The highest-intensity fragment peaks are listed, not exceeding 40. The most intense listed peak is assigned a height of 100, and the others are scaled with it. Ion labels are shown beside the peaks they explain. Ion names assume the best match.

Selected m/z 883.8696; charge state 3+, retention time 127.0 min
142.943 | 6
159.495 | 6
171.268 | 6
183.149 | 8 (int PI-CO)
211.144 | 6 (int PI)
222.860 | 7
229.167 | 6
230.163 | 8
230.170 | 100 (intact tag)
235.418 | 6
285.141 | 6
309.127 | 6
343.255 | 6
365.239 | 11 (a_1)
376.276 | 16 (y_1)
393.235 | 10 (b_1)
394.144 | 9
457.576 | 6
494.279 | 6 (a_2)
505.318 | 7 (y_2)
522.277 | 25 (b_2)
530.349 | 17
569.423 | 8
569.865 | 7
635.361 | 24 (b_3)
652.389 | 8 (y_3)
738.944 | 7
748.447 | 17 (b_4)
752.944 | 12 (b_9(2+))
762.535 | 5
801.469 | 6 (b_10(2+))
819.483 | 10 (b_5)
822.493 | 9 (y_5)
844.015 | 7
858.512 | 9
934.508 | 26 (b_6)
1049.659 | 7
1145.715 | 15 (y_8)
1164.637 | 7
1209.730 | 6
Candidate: [TMT6plex]-YELIADVNK[TMT6plex]PIIAVFEK[TMT6plex]
Conf.: 0.99
Mods: a TMT 6/10/11-plex tag on the N-terminus, a TMT 6/10/11-plex tag on K9 and a TMT 6/10/11-plex tag on K17; Calculated mass: 2648.5762 Da; Mass error: +4.1 ppm; Intensity explained: 67%; Bond coverage: 12 of 16; Measured neutral mass: 2648.587 Da

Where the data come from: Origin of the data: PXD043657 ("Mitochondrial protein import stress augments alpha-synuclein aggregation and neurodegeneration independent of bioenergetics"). The biological source of the sample is Mus musculus. Recorded for this sample: material: spinal cord, Triton X-100 insoluble fraction; extract: 0.5% Triton X-100 insoluble fraction. Digestion: trypsin. Instrument of acquisition: Orbitrap Fusion Lumos.